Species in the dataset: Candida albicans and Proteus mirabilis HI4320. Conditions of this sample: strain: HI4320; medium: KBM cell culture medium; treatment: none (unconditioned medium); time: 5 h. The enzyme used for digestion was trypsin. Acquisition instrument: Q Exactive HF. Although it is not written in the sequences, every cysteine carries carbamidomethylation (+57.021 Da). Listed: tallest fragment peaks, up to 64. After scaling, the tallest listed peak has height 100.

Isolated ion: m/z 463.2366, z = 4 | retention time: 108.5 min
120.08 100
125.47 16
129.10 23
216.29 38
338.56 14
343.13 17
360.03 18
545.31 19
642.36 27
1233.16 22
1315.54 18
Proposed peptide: FDFSHFEAVKPEQLR, low, 60%
Observed mass: 1848.917 Da
Assigned peaks: 120.08 = immonium F; 545.31 = y(4); 642.36 = y(5)